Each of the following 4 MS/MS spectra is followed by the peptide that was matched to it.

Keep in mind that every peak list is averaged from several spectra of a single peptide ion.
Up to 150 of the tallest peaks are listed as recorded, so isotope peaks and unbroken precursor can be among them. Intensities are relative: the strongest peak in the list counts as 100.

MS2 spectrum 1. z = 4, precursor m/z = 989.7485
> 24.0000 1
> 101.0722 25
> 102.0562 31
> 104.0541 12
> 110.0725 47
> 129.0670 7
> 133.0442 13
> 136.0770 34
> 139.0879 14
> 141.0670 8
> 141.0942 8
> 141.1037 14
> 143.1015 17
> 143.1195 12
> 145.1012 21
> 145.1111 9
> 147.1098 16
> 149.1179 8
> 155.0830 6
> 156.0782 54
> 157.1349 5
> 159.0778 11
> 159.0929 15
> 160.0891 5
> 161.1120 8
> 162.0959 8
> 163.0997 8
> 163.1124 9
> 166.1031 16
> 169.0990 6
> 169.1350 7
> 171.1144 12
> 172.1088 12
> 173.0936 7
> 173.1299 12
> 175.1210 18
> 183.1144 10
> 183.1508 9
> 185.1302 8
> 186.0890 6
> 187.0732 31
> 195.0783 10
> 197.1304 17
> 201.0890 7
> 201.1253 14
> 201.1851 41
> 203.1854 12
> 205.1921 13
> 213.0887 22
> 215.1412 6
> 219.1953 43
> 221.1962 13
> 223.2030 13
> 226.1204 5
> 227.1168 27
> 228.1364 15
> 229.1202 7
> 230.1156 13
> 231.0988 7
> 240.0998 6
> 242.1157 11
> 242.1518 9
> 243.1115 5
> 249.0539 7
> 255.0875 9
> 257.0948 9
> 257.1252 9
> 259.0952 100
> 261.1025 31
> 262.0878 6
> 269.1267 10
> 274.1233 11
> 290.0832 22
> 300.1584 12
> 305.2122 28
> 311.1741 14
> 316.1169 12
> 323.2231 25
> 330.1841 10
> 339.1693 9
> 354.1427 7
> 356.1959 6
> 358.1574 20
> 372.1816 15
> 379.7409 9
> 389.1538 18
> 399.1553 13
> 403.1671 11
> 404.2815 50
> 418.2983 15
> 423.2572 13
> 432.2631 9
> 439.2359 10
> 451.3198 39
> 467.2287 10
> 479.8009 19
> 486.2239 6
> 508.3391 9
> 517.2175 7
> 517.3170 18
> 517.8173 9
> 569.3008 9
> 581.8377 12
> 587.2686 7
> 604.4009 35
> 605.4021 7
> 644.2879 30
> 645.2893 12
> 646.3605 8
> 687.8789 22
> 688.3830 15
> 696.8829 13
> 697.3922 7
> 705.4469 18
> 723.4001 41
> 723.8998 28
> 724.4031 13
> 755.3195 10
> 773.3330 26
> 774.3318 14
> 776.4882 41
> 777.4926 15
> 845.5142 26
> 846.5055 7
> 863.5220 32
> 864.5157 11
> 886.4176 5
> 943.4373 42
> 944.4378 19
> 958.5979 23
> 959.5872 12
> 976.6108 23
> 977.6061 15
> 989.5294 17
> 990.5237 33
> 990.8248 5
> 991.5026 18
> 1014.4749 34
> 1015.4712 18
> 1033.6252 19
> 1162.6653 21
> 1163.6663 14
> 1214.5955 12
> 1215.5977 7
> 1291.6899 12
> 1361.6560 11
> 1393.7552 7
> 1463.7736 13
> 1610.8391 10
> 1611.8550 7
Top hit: [+304.2054]-VTVTASLGEETAFLC[+57.0215]EVQQGGIFSIAGIEGTQMAH
Confidence in the match: 99%
Marked peaks: 101.0722 imm(Q), 102.0562 imm(E), 104.0541 imm(M), 110.0725 imm(H), 133.0442 imm(C(cam)), 156.0782 y(1), 227.1168 y(2), 228.1364 GGI internal, 242.1518 IAG internal, 243.1115 QGG internal, 300.1584 LGE internal, 305.2122 tag ion, 316.1169 GEE internal, 356.1959 VQQ internal, 358.1574 y(3), 389.1538 C[+57.0215]EV internal, 403.1671 LC[+57.0215]E internal, 404.2815 b(1), 486.2239 y(4), 517.2175 C[+57.0215]EVQ internal, 587.2686 y(5), 604.4009 b(3), 605.4021 b(3) M+1, 644.2879 y(6), 645.2893 y(6) M+1, 705.4469 b(4), 755.3195 y(7)-H2O, 773.3330 y(7), 774.3318 y(7) M+1, 776.4882 b(5), 777.4926 b(5) M+1, 845.5142 b(6)-H2O, 846.5055 b(6)-H2O M+1, 863.5220 b(6), 864.5157 b(6) M+1, 886.4176 y(8), 943.4373 y(9), 944.4378 y(9) M+1, 958.5979 b(7)-H2O, 959.5872 b(7)-H2O M+1, 976.6108 b(7), 977.6061 b(7) M+1, 1014.4749 y(10), 1015.4712 y(10) M+1, 1033.6252 b(8), 1162.6653 b(9), 1163.6663 b(9) M+1, 1214.5955 y(12), 1215.5977 y(12) M+1, 1361.6560 y(13)

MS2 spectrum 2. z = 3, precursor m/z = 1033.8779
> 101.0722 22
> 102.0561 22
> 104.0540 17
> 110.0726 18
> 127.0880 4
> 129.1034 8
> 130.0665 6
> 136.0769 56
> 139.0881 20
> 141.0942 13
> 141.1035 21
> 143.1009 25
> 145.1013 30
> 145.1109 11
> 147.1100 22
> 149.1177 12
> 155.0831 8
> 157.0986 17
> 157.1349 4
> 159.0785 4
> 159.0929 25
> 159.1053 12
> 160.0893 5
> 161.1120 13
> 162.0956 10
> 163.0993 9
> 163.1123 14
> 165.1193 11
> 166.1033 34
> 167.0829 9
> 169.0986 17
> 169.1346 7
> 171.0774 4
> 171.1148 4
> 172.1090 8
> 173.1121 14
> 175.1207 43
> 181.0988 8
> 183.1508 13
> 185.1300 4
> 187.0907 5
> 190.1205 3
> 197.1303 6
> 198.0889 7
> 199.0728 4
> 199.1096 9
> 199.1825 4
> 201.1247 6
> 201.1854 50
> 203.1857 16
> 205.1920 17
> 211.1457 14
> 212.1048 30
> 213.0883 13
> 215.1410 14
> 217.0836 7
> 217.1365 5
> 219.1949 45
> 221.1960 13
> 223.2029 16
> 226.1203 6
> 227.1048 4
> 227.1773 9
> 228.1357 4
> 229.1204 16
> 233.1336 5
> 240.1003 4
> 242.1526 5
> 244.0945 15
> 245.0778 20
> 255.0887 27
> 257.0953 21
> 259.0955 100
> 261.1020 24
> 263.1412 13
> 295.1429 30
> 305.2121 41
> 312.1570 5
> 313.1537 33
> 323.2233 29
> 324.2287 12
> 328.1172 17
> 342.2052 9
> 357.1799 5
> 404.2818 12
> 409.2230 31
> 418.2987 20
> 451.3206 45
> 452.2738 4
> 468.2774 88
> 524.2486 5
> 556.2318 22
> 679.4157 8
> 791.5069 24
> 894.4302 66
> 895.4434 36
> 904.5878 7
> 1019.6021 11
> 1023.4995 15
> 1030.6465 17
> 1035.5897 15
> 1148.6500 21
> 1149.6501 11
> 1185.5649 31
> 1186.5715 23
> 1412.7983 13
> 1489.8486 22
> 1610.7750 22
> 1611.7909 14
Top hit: [+304.2054]-YPLLLDELLDPNTLYQPTATDAYR
Confidence in the match: 99%
Marked peaks: 101.0722 imm(Q), 102.0561 imm(E), 136.0769 imm(Y), 175.1207 y(1), 305.2121 tag ion, 313.1537 y(5)++, 324.2287 PLL internal, 342.2052 LLD internal, 409.2230 y(3), 468.2774 b(1), 524.2486 y(4), 791.5069 b(4), 894.4302 y(8), 895.4434 y(8) M+1, 904.5878 b(5), 1019.6021 b(6), 1148.6500 b(7), 1149.6501 b(7) M+1, 1185.5649 y(10), 1186.5715 y(10) M+1, 1489.8486 b(10), 1610.7750 y(14), 1611.7909 y(14) M+1

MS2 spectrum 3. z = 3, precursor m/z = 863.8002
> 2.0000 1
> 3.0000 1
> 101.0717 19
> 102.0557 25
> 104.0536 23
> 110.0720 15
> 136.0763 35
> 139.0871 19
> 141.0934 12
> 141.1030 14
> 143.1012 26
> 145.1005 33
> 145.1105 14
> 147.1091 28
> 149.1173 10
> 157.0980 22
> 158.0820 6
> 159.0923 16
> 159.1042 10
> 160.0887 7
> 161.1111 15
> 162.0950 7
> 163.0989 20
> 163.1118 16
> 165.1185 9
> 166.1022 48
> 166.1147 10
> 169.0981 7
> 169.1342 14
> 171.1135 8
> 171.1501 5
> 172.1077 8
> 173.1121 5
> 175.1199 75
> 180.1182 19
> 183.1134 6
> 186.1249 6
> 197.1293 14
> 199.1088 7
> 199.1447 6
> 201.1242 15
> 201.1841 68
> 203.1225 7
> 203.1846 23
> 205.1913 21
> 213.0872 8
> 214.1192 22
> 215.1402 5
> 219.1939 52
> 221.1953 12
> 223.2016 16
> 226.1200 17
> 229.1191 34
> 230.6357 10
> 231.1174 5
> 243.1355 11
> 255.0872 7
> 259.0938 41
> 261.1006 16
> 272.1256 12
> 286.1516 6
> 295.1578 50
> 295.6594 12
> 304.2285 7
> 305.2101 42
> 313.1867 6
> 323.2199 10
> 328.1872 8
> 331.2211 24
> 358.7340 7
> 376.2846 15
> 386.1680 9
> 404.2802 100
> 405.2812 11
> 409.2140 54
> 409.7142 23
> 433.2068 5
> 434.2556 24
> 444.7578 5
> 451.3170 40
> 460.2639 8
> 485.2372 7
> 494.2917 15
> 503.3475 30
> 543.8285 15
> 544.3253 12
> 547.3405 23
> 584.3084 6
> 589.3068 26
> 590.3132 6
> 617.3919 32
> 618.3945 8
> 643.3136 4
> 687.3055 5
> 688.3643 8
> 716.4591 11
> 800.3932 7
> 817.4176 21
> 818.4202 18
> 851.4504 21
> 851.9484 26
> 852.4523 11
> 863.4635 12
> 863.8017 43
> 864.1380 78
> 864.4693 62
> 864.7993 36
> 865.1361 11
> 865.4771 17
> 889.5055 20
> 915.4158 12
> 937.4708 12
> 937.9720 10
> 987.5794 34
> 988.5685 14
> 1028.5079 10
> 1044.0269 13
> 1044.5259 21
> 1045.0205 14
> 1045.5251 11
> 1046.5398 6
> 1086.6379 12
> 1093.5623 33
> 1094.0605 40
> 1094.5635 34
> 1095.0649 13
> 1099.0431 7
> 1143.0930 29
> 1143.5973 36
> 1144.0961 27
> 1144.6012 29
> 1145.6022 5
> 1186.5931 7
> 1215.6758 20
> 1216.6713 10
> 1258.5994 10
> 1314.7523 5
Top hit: [+304.2054]-VVNVGDVVEVMVLDIDEERR
Confidence in the match: 99%
Marked peaks: 102.0557 imm(E), 104.0536 imm(M), 166.1147 y(2)++, 175.1199 y(1), 230.6357 y(3)++, 272.1256 VGD internal, 286.1516 y(4)-H2O++, 295.1578 y(4)++, 295.6594 y(4)++ M+1, 305.2101 tag ion, 313.1867 VNV internal, 328.1872 VVE internal, 331.2211 y(2), 376.2846 a(1), 386.1680 NVGD internal, 404.2802 b(1), 405.2812 b(1) M+1, 409.2140 y(6)++, 409.7142 y(6)++ M+1, 460.2639 y(3), 503.3475 b(2), 589.3068 y(4), 590.3132 y(4) M+1, 617.3919 b(3), 618.3945 b(3) M+1, 687.3055 y(5)-NH3, 716.4591 b(4), 800.3932 y(6)-NH3, 817.4176 y(6), 818.4202 y(6) M+1, 851.4504 y(14)++, 851.9484 y(14)++ M+1, 852.4523 y(14)++ M+2, 863.8017 parent+++, 864.1380 parent+++ M+1, 864.4693 parent+++ M+2, 864.7993 parent+++ M+3, 915.4158 y(7)-NH3, 937.4708 y(16)++, 937.9720 y(16)++ M+1, 987.5794 b(7), 988.5685 b(7) M+1, 1028.5079 y(8)-NH3, 1044.0269 y(18)++, 1044.5259 y(18)++ M+1, 1045.0205 y(18)++ M+2, 1045.5251 y(18)++ M+3, 1086.6379 b(8), 1093.5623 y(19)++, 1094.0605 y(19)++ M+1, 1094.5635 y(19)++ M+2, 1095.0649 y(19)++ M+3, 1215.6758 b(9), 1216.6713 b(9) M+1, 1258.5994 y(10)-NH3, 1314.7523 b(10)

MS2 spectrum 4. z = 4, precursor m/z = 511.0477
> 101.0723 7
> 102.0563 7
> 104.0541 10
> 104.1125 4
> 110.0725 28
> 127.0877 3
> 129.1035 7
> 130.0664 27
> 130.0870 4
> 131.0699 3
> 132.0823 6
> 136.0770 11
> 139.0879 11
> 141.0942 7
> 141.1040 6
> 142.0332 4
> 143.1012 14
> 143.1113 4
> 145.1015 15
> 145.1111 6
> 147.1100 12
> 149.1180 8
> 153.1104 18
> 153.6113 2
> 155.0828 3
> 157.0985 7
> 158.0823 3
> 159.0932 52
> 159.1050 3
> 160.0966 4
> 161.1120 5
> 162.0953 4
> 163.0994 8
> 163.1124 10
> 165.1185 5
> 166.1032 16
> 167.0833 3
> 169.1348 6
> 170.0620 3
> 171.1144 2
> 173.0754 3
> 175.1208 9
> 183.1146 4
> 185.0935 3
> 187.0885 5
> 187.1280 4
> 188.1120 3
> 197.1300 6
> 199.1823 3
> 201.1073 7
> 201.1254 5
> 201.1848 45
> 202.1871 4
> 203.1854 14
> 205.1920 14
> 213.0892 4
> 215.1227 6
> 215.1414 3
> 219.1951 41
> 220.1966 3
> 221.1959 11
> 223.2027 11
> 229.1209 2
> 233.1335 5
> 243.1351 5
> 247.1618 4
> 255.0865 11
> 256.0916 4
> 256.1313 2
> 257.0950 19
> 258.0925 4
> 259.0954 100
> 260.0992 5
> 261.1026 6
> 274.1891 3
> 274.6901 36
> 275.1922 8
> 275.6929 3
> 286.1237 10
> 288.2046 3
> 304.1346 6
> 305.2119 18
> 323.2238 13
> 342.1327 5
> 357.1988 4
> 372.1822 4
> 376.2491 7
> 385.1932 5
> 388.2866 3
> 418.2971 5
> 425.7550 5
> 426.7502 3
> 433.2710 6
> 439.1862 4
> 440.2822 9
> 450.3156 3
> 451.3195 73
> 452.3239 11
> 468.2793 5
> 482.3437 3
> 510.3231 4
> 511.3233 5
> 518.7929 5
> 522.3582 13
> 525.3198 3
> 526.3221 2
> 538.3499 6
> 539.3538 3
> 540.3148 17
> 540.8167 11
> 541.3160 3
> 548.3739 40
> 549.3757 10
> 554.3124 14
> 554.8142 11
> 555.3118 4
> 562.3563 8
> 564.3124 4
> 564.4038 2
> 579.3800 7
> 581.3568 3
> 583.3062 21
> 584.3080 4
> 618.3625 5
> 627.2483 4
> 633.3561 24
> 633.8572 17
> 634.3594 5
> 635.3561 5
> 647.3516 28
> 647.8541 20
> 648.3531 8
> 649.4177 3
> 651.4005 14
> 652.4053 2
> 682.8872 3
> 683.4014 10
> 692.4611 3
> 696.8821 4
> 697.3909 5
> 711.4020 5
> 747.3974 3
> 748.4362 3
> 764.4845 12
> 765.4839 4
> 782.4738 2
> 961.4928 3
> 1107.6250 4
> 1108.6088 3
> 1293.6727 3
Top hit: [+304.2054]-YDLRPSAWVTPK[+304.2054]
Confidence in the match: 99%
Marked peaks: 136.0770 imm(Y), 159.0932 imm(W), 160.0966 imm(W) M+1, 256.1313 PSA internal, 274.6901 y(2)++, 275.1922 y(2)++ M+1, 275.6929 y(2)++ M+2, 305.2119 tag ion, 357.1988 AWV internal, 426.7502 b(4)++, 440.2822 a(1), 451.3195 y(1), 452.3239 y(1) M+1, 468.2793 b(1), 518.7929 b(6)++, 548.3739 y(2), 549.3757 y(2) M+1, 554.3124 b(7)++, 554.8142 b(7)++ M+1, 555.3118 b(7)++ M+2, 583.3062 b(2), 584.3080 b(2) M+1, 647.3516 b(8)++, 647.8541 b(8)++ M+1, 648.3531 b(8)++ M+2, 649.4177 y(3), 696.8821 b(9)++, 697.3909 b(9)++ M+1, 1107.6250 b(7)

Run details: Species sampled: Escherichia coli. MS/MS fragmentation: HCD.